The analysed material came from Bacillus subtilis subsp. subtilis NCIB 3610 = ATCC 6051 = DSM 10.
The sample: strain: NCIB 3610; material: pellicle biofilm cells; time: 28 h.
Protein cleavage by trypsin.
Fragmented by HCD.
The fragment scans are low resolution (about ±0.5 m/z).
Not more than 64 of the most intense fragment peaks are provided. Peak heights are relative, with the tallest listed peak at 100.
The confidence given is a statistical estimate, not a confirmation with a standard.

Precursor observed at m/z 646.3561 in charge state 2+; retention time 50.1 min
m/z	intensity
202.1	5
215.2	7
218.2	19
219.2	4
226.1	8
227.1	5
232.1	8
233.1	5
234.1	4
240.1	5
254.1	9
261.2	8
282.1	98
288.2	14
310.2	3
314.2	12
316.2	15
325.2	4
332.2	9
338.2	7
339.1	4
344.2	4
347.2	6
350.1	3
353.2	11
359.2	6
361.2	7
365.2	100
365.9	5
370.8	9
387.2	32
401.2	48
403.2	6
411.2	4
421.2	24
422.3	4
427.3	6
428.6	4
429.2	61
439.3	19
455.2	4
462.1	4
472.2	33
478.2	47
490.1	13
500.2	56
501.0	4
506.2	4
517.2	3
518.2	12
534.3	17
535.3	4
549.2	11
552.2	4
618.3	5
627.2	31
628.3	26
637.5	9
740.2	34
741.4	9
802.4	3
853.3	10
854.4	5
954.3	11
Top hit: (pyro)-QILTILHEEGR
Certainty: firm
Modifications: cyclisation to pyroglutamate on the N-terminus
Chemical formula: C57H94N16O18
Calculated monoisotopic mass: 1290.6932 Da
Cleavages seen: 7 of 10
Species: Bacillus subtilis
Residues whose order the peaks leave open: Q1-L3, G10-R11
Identified fragments:
  478.2 y8++
  740.2 y6
  627.2 y5
  421.2 b4-H2O
  439.3 b4
  534.3 b5-H2O or y9++
  490.1 y4
  314.2 y5++
  954.3 y8
  853.3 y7
  370.8 y6++
  637.5 p-H2O++
  741.4 y6 M+1
  232.1 y2
  338.2 b3
  361.2 y3
  427.3 y7++
  854.4 y7 M+1
  411.2 a4
  552.2 b5
  310.2 a3
  802.4 b7